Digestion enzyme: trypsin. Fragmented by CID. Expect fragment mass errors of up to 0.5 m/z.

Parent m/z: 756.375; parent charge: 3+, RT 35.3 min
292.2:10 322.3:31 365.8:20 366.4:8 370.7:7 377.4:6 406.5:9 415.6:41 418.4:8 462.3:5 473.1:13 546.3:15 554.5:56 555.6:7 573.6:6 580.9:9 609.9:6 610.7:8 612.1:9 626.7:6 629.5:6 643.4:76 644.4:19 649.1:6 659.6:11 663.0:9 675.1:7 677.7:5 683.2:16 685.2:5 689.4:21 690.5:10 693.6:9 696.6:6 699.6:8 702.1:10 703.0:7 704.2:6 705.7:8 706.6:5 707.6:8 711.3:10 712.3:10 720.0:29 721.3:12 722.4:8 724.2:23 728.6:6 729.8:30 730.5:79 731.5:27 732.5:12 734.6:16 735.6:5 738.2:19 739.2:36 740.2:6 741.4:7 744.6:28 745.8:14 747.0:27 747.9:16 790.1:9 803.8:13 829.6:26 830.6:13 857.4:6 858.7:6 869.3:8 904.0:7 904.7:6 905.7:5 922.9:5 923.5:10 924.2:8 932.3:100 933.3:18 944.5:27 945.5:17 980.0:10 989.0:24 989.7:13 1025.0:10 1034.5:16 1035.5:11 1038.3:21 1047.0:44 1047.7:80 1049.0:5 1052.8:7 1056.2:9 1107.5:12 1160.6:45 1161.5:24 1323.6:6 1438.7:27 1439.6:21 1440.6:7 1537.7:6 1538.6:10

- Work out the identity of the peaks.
  932.3 → y17++
730.5 → y6
643.4 → y5
554.5 → y9++
1160.6 → b12
1047.0 → b20++
415.6 → y7++
322.3 → y5++
720.0 → b14++
731.5 → y6 isotope
944.5 → y8 or b10
1438.7 → b14
829.6 → y7
1161.5 → b12 isotope
1439.6 → b14 isotope
689.4 → b7
1038.3 → b20-H2O++
365.8 → y6++
644.4 → y5 isotope
683.2 → y19+++
546.3 → y4
830.6 → y7 isotope
473.1 → b10++ or y8++
1107.5 → y9
659.6 → y18+++
292.2 → b3
712.3 → y6-H2O
690.5 → b7 isotope
790.1 → y14++
580.9 → b12++
612.1 → y10++
705.7 → y12++
418.4 → y3
741.4 → y13++
1052.8 → y20++
1537.7 → b15
857.4 → b9
462.3 → b5

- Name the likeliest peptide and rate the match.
  YGALGARPASTDYDVSPQKDR
Est. probability: 99%
Runners-up: nothing close

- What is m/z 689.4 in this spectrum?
  The peak at m/z 689.4 is assigned to b7, which represents the first 7 residues (YGALGAR), charge 1+.

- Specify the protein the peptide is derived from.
  Enterin neuropeptide (CGI_10023096, K1R0I1), residues 28 to 48; the same sequence is also encoded elsewhere (other genes: 2).